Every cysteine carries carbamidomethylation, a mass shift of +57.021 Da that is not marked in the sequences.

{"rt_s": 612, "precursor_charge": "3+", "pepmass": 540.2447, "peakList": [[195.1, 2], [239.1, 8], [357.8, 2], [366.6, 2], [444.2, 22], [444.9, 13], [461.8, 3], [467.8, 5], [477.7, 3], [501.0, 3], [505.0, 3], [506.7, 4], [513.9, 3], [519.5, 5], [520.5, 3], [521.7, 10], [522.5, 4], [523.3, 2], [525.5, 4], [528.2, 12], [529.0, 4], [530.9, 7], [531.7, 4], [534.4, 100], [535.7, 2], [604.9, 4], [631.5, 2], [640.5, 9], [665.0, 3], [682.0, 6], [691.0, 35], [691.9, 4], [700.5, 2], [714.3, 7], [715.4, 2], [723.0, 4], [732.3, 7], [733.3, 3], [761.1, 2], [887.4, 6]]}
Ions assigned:
887.4 → y9
604.9 → y12²⁺
640.5 → y13²⁺
691.0 → y14²⁺
239.1 → b2
732.3 → b7
723.0 → b15²⁺
534.4 → parent-H2O³⁺
ID: THTASPHPGGAEEGDR
Estimated confidence: fairly confident, 90%
PTMs: none
Formula: C65H99N23O26
Calculated mass: 1617.7132 Da
Error: -0.5 ppm
Explained intensity: 53%
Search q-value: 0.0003
Termini: one end was not made by the enzyme
Order not shown by the fragments: T1-H2, S5-H7, P8-D15

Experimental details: Experimental condition: run type: standard; material: synthetic tryptic peptide pool. MS/MS on Orbitrap Fusion ETD, fragmentation by CID. MS2 resolution: low (0.5 m/z tolerance). Origin: chemical peptide synthesis.